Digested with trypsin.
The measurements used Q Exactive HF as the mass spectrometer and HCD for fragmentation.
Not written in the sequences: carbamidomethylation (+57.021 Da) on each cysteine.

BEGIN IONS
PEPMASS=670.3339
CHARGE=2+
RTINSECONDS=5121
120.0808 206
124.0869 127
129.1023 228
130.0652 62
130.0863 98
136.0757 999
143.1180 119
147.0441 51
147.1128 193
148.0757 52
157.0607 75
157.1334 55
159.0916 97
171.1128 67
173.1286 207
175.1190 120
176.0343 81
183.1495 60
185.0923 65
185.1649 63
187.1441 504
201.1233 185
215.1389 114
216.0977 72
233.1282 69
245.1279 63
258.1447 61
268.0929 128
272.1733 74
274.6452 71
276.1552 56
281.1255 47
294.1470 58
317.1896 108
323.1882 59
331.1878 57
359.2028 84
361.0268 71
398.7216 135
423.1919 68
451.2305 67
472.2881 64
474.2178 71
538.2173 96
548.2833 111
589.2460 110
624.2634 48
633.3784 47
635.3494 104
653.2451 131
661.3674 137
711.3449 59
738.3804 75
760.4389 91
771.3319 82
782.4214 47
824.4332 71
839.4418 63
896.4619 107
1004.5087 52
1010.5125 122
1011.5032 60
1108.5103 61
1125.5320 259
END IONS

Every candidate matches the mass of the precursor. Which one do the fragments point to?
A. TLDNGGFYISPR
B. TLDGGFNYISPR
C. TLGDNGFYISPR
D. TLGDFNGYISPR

A. Matched b and y ions: 11 for A, 9 for B, 9 for C and 7 for D.

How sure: confident
Ions assigned: {"immonium Y": 136.0757, "a2": 187.1441, "y10": 1125.5320, "int(IS-CO)": 173.1286, "immonium F": 120.0808, "int(IS)": 201.1233, "y9": 1010.5125, "y1": 175.1190, "b2": 215.1389, "y8": 896.4619, "y5": 635.3494, "y3": 359.2028, "y2": 272.1733, "int(SP)": 185.0923, "y4": 472.2881, "y7": 839.4418, "y10-NH3": 1108.5103, "y6": 782.4214}